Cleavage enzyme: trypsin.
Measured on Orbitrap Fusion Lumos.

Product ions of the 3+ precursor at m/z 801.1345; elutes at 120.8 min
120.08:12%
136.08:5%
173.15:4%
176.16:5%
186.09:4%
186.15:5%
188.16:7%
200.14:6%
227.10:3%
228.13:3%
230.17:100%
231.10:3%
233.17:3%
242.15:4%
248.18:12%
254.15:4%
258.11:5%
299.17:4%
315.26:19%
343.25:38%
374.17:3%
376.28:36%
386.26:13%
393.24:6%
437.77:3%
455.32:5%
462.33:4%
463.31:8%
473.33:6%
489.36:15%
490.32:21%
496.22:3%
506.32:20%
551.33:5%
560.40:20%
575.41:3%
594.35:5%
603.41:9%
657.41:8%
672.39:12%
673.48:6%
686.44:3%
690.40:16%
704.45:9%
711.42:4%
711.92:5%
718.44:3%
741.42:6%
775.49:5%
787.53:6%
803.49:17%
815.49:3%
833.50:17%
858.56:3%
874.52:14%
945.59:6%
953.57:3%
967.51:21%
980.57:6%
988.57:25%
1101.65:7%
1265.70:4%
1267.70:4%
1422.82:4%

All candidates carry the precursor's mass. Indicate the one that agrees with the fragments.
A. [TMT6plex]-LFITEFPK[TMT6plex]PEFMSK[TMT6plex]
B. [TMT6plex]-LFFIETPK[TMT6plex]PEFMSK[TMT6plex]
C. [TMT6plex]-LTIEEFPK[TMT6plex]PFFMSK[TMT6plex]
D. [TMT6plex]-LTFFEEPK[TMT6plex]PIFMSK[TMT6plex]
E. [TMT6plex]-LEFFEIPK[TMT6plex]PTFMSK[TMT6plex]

Answer: A
Count the b and y ions that match: 12 for A, 9 for B, 6 for C, 5 for D and 5 for E.

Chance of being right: 99%
Annotation: 120.08 = imm(F) | 230.17 = intact tag | 315.26 = a1 | 343.25 = b1 | 374.17 = int EFP | 376.28 = y1 | 462.33 = a2 | 463.31 = y2 | 490.32 = b2 | 575.41 = a3 | 594.35 = y3 | 603.41 = b3 | 686.44 = b4-H2O | 704.45 = b4 | 711.42 = y8 2+ | 711.92 = y8 2+ isotope | 741.42 = y4 | 815.49 = b5-H2O | 833.50 = b5 | 967.51 = y6 | 980.57 = b6